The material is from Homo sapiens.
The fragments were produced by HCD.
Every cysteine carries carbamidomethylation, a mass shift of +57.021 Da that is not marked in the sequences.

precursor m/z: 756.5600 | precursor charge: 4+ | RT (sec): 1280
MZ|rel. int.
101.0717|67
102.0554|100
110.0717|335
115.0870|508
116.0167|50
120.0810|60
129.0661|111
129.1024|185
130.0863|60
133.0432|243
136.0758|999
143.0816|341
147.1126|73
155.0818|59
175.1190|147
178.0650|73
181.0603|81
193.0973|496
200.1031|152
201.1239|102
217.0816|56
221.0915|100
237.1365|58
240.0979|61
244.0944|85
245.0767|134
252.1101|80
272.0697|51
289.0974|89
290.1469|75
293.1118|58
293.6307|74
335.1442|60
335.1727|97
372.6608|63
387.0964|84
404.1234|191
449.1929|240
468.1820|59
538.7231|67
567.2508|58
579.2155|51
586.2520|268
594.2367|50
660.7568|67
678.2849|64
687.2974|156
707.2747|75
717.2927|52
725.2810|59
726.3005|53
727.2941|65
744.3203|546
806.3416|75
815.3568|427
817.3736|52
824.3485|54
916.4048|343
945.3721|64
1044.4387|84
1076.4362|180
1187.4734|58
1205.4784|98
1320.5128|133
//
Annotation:
101.0717 → immonium Q
102.0554 → immonium E
110.0717 → immonium H
115.0870 → a2
129.0661 → internal AG
133.0432 → immonium C(cam)
136.0758 → immonium Y
143.0816 → b2
175.1190 → y1
193.0973 → internal GY-CO
200.1031 → b3
217.0816 → internal SE
221.0915 → internal GY
244.0944 → internal QD
245.0767 → internal DE
252.1101 → internal HN
289.0974 → internal CQ
293.1118 → internal YE
293.6307 → y4++
372.6608 → y6++
404.1234 → internal CQD
449.1929 → y3
468.1820 → internal SEHN
538.7231 → y9++
586.2520 → y4
594.2367 → y10-H2O++
660.7568 → y11++
687.2974 → y5
717.2927 → y12++
727.2941 → y6-NH3
744.3203 → y6
815.3568 → y7
916.4048 → y8
1076.4362 → y9
1187.4734 → y10-H2O
1205.4784 → y10
1320.5128 → y11
Shortlist:
#1 AAGYEQSEHNVCQDIDECTAGTHNCR isolated at M+1, fairly confident, 85%
Molecular formula: C118H180N40O48S3 | Calculated mass: 3021.2036 Da | Share of listed intensity explained: 79% | Backbone bonds with an ion: 13 of 25